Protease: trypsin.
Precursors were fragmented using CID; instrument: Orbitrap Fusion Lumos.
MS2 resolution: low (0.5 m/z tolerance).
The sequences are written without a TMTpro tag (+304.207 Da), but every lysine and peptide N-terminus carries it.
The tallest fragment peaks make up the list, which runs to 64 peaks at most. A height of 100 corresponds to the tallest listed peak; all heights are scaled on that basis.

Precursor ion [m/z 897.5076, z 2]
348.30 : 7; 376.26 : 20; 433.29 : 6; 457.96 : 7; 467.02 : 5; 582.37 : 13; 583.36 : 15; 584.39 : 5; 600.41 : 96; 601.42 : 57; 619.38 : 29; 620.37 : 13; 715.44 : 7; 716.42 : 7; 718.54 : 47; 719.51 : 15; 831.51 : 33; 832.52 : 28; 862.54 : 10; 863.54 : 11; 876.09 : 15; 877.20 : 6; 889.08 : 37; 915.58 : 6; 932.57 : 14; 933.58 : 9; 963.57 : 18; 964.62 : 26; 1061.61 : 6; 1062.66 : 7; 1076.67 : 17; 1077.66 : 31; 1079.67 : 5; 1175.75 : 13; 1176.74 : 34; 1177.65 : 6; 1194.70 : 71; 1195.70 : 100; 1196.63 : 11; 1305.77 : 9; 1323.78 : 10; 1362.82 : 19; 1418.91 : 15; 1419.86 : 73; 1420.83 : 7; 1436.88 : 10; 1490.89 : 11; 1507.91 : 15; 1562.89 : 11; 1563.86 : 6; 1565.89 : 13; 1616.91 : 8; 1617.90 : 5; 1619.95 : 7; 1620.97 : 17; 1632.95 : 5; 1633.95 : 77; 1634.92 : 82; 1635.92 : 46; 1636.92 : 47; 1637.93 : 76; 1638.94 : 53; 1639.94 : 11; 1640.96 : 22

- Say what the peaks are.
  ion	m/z
a1	348.30
b1	376.26
b2	433.29
y5-H2O	582.37
y5-NH3	583.36
y5-NH3 iso1	584.39
y5	600.41
b4	619.38
b4 iso1	620.37
y6	715.44
b5	718.54
b5 iso1	719.51
b6	831.51
y7	862.54
b7-NH3	915.58
b7	932.57
b7 iso1	933.58
y8	963.57
b8-H2O	1061.61
b8-NH3	1062.66
y9	1076.67
b8	1079.67
y10	1175.75
b9-H2O	1176.74
b9	1194.70
b10-NH3	1305.77
y13	1418.91
b13	1619.95

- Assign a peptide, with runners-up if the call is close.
  #1 AGGEVLTFDQLALR - 99%

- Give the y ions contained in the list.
  y5, y6, y7, y8, y9, y10 and y13.